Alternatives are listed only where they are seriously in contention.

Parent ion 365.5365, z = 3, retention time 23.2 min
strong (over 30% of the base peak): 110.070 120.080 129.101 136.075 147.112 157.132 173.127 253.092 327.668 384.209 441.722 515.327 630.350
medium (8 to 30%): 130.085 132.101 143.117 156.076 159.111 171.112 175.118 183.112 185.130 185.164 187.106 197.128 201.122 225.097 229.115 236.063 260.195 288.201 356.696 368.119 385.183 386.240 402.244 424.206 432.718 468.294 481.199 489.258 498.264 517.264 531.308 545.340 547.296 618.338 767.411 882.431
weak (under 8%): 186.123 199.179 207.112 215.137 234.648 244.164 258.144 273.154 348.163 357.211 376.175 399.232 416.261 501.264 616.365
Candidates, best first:
- VLDHDINRL - firm
Mods: none
Theoretical neutral mass: 1093.5880 Da
Mass error: -0.3 ppm
Intensity explained: 40%
Backbone bonds with an ion: 8 of 8
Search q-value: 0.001
Residues the ladder does not order: none
Annotated peaks:
132.101 → y1
288.201 → y2
402.244 → y3
515.327 → y4
630.350 → y5
767.411 → y6
384.209 → y6++
882.431 → y7
441.722 → y7++
498.264 → y8++
432.718 → y7-H2O++
489.258 → y8-H2O++
185.164 → a2
368.119 → internal DHD
481.199 → internal LDHD
110.070 → imm. H

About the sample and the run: Recorded for this sample: organism: human gut metagenome; material: feces (ex vivo cultured gut microbiota). Cleavage enzyme: trypsin. MS/MS on Orbitrap Exploris 480, fragmentation by HCD.